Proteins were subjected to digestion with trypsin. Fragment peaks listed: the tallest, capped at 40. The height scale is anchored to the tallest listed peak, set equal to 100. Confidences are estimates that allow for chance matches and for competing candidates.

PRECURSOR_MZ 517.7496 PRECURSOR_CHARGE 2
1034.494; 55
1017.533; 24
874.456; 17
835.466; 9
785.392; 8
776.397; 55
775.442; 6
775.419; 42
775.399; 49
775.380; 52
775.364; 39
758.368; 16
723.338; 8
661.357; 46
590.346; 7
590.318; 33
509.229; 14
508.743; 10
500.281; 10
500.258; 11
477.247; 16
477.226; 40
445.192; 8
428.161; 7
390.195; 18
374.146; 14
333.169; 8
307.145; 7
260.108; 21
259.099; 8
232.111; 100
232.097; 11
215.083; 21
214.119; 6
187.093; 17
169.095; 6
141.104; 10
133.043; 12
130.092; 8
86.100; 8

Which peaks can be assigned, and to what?
390.20 -> y4, 477.23 -> y5, 590.32 -> y6, 661.36 -> y7, 775.40 -> y8, 874.46 -> y9, 260.11 -> b2, 374.15 -> b3, 445.19 -> b4, 758.37 -> y8-NH3, 428.16 -> b4-NH3, 133.04 -> a1, 232.11 -> a2, 508.74 -> precursor-H2O²⁺, 509.23 -> precursor-NH3²⁺, 1034.49 -> precursor, 214.12 -> int VN, 86.10 -> L/I immonium

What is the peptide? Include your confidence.
C(cam)VNALSGGEK (very high)

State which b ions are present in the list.
b2, b3 and b4.